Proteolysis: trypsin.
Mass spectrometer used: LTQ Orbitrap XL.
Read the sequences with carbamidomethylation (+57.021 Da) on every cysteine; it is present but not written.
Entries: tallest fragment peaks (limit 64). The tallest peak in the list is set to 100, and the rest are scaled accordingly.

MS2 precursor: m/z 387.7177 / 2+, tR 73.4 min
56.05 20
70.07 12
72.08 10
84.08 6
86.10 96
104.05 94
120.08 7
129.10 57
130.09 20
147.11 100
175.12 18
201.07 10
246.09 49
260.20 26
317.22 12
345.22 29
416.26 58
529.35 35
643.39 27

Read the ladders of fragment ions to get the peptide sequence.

The precursor sits at m/z 387.7177 with charge 2+, so the neutral mass is 773.421 Da.

For the y series, read from the C-terminus and start from water plus a proton (19.018):
y1 175.12: +156.10 = R
y3 345.22: +170.10 = a gap that could be A + V, or G + L/I
y4 416.26: +71.04 = A
y5 529.35: +113.09 = L/I
y6 643.39: +114.04 = N
From: last y ion; to: whole peptide (MH+); difference: 131.04 = M

So far the sequence reads MNLA(170.10 Da)R, with masses in place of the unread parts. L stands for leucine or isoleucine, which have the same mass.

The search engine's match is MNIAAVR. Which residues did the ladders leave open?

170.10 = AV (calculated 170.106)
Whole peptide: calculated 773.422 Da, measured 773.421.

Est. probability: 0.99
Fragment assignments:
  175.12 y1
  345.22 y3
  416.26 y4
  529.35 y5
  643.39 y6
  246.09 b2
  72.08 immonium V
  86.10 immonium L/I
  104.05 immonium M